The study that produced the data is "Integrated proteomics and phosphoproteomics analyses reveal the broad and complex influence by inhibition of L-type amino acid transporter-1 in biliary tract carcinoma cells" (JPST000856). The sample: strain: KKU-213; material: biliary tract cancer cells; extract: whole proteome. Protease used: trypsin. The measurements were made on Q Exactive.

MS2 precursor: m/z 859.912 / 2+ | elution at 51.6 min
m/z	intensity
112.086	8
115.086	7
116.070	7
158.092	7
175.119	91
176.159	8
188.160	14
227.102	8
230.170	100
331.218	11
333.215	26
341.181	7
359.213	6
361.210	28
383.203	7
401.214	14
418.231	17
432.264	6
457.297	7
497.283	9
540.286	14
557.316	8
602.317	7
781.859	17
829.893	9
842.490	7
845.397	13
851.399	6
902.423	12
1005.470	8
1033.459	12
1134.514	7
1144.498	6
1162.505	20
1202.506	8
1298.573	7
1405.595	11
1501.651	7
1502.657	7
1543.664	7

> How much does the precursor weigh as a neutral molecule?
From (m/z − 1.00728) × 2 we get 1717.809 Da.

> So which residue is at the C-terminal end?
Arginine (R)

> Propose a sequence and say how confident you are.
[+229.1629]-MGPSGGEGMEPERR
Confidence: secure, 99%

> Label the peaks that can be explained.
230.170 → tag ion
175.119 → y1
361.210 → b1
333.215 → a1
1162.505 → b10
418.231 → b2
540.286 → y4-NH3
845.397 → b7
902.423 → b8
1033.459 → b9
331.218 → y2
1005.470 → a9
227.102 → EP internal
112.086 → immonium R-NH3
557.316 → y4
383.203 → PER internal
1134.514 → a10
158.092 → y1-NH3
602.317 → b4
1144.498 → b10-H2O
851.399 → parent-NH3(2+)

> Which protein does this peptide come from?
LIM and SH3 domain protein 1 (LASP1, Q14847), residues 131 to 144.

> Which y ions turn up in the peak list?
y1, y2 and y4.

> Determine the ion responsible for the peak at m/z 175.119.
It is y1 at m/z 175.119: the last residue (R), charge 1+.

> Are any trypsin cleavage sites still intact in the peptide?
1, namely after R13.